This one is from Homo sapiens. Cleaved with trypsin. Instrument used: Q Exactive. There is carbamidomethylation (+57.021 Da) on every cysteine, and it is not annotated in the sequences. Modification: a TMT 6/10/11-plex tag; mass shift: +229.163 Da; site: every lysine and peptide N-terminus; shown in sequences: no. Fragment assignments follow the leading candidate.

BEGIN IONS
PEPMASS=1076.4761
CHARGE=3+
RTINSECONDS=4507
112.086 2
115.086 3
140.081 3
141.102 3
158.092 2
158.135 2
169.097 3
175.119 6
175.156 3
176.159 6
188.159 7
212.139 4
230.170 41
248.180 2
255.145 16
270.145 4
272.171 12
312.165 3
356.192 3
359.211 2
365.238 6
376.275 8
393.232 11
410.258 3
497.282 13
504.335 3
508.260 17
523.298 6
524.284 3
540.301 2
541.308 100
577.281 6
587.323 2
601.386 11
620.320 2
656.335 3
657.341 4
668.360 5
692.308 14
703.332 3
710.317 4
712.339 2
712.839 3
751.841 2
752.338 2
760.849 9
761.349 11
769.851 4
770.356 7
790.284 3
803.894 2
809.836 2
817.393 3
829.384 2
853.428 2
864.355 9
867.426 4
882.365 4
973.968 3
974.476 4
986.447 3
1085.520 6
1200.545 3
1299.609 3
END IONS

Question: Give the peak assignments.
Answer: immonium R-NH3 = 112.086, internal-PA-CO = 141.102, y1-NH3 = 158.092, internal-PA = 169.097, y1 = 175.119, cleaved tag = 230.170, y2-NH3 = 255.145, internal-PAT = 270.145, y2 = 272.171, y3-NH3 = 356.192, a1 = 365.238, b1 = 393.232, b2 = 508.260, y5-H2O = 523.298, y5-NH3 = 524.284, y5 = 541.308, b3-H3PO4 = 577.281, y6 = 656.335, b4-H3PO4 = 692.308, b4 = 790.284, b10-H3PO4++ = 809.836, b6-H3PO4 = 864.355, y9 = 986.447, y10 = 1085.520, y11 = 1200.545, y12 = 1299.609

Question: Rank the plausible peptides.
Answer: YDS(+79.97)DGDKS(+79.97)DDLVVDVSNEDPATPR
Confidence: very high

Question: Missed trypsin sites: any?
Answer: Cleavage did not occur after K7; the total is 1.

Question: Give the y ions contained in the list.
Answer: y1, y2, y5, y6, y9, y10, y11 and y12.

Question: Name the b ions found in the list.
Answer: b1, b2 and b4.

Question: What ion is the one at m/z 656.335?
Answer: The peak at m/z 656.335 comes from y6, that is, the last 6 residues (DPATPR), charge 1+.